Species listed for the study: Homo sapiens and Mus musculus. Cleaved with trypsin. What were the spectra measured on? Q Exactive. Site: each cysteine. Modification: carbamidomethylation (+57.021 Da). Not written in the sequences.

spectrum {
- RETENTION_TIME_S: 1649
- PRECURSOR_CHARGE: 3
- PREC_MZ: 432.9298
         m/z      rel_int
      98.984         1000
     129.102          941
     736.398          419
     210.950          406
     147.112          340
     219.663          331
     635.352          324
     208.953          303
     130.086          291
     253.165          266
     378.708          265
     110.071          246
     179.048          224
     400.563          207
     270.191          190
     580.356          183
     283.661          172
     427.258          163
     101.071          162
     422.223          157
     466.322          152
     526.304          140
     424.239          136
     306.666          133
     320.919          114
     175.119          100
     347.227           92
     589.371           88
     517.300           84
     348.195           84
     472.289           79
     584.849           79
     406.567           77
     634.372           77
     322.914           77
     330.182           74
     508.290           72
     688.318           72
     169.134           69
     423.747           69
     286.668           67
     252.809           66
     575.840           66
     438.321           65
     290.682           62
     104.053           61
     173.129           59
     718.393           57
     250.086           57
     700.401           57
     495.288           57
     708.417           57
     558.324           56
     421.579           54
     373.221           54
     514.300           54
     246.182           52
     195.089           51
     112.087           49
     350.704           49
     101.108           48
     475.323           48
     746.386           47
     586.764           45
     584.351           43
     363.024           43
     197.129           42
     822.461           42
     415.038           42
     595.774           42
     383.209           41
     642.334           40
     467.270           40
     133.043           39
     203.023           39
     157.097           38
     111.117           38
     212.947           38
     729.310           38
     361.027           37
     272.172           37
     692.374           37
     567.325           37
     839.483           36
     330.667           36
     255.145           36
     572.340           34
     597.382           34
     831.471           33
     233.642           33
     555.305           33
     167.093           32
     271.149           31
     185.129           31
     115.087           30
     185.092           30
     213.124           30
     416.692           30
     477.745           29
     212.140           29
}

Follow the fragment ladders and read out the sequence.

The precursor ion at m/z 432.9298 carries charge 3+, so its neutral mass is 1295.768 Da.

We read the y series from the C-terminus, starting from water plus a proton (19.018):
y1 147.112: +128.094 = K
y2 246.182: +99.070 = V
y3 347.227: +101.045 = T
y4 475.323: +128.096 = K
y5 589.371: +114.048 = N
y7 831.471: +242.100 = a gap (could be N + Q, in either order)
From: last y ion; to: whole peptide (MH+); difference: 465.30 = a gap, left open

b series, read from the N-terminus, beginning at a proton (1.007):
b2 270.191: +269.184 = a gap (could be L/I + R, in either order)
b4 466.322: +196.131 = a gap (could be P + V, in either order)
b5 580.356: +114.034 = N
b6 708.417: +128.061 = Q
b7 822.461: +114.044 = N

Combined: [269.184][196.131]NQNKTVK. These steps give only the mass of each gap.

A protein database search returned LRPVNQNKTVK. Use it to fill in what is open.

269.184 = LR (calculated 269.185)
196.131 = PV (calculated 196.121)
The peptide's calculated mass is 1295.767 Da.

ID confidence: high, 99%
What each peak is:
- immonium Q, 101.07
- immonium K, 101.11
- immonium R-17, 112.09
- y1-18, 129.10
- y1-17, 130.09
- y1, 147.11
- b3-18^2, 175.12
- y2, 246.18
- b2-17, 253.17
- b2, 270.19
- b5^2, 290.68
- y3, 347.23
- y6-17^2, 350.70
- prec-17^3, 427.26
- a4, 438.32
- b4, 466.32
- b8-17^2, 467.27
- y4, 475.32
- y9^2, 514.30
- b9-18^2, 517.30
- b9^2, 526.30
- b10-17^2, 567.33
- y5-17, 572.34
- b10^2, 575.84
- b5, 580.36
- y5, 589.37
- y6-17, 700.40
- b6, 708.42
- b7, 822.46
- y7, 831.47